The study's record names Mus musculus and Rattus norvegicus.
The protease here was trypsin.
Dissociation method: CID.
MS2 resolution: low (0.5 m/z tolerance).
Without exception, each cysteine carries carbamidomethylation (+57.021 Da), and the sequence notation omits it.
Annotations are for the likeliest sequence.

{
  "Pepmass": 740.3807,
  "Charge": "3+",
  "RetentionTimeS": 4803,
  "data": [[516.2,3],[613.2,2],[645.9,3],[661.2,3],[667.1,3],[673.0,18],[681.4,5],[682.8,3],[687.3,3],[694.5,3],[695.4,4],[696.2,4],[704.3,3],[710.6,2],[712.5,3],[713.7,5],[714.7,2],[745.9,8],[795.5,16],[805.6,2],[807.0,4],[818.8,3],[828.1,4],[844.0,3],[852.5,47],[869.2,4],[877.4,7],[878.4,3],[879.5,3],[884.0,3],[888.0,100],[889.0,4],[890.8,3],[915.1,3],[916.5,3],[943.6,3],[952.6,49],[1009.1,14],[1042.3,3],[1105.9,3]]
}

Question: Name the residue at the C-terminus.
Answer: That is arginine (R).

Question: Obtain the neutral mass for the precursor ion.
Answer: Using (m/z − 1.00728) × 3, the mass is 2218.120 Da.

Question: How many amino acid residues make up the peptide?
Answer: 19 residues in total.

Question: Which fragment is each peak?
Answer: 645.9 y10^2+, 681.4 y11^2+ +A, 745.9 y12^2+ +E, 795.5 y13^2+ +V, 852.5 y14^2+ +N, 888.0 y15^2+ +A, 952.6 y16^2+ +E, 1009.1 y17^2+ +L, 516.2 b5, 613.2 b6-NH3, 673.0 y17^3+ or y11-NH3^2+

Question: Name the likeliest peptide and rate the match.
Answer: SDLEANVEALIQETDFLRR
Certainty: 99%

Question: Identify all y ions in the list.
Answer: y10, y11, y12, y13, y14, y15, y16 and y17.

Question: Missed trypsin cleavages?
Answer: 1, C-terminal to R18.

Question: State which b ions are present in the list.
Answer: b5.

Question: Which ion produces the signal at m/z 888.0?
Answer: The peak at m/z 888.0 is the ion y15^2+, which here means the last 15 residues (ANVEALIQETDFLRR), charge 2+.